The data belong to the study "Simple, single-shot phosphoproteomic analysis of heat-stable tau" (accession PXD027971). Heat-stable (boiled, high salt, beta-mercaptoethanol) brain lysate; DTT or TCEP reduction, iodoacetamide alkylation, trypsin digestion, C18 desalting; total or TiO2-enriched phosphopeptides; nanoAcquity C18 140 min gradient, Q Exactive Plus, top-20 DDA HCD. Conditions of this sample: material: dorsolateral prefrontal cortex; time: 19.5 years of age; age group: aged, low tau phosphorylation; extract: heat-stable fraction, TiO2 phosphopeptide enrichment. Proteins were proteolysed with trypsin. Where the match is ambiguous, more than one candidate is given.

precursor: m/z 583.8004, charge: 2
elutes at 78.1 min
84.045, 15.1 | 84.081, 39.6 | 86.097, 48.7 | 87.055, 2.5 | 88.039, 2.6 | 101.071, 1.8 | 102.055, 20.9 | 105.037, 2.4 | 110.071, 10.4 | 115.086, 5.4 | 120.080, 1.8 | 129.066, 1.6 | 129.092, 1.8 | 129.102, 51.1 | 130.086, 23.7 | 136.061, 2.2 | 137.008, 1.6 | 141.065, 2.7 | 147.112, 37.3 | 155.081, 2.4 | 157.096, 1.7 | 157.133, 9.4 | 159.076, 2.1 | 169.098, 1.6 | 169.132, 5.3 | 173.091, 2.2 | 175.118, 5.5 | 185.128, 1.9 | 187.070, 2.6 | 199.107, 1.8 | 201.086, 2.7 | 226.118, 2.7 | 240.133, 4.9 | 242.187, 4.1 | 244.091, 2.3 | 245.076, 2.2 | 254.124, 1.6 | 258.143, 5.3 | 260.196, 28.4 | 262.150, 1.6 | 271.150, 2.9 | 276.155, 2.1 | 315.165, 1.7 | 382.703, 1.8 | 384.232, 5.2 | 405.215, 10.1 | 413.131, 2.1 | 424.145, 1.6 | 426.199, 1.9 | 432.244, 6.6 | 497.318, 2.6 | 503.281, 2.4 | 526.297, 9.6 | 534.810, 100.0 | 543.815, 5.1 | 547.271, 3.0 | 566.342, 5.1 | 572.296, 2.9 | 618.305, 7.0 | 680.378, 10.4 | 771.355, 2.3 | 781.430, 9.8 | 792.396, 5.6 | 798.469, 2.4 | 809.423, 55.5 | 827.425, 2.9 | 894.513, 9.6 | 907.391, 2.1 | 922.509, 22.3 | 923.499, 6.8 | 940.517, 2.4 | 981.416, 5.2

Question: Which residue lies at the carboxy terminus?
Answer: K = lysine.

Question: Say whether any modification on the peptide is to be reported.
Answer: Yes, this peptide has phosphorylation on S5.

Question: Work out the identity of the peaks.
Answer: 84.045: immonium E-18; 84.081: immonium K-17; 86.097: immonium L/I; 87.055: a1; 102.055: immonium E; 129.102: y1-18; 130.086: y1-17; 147.112: y1; 242.187: y2-18; 244.091: internal NE; 254.124: b2-17; 260.196: y2; 271.150: b2; 384.232: b3; 405.215: b7-98^2+; 497.318: b4; 503.281: y4; 534.810: prec-98^2+; 566.342: b5-98; 572.296: y5-98; 680.378: b6-98; 798.469: y7-98; 809.423: b7-98; 907.391: b7; 922.509: b8-98

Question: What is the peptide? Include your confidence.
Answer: NRLLS(ph)NELK
Confidence in the match: 99%
Other possibilities: nothing close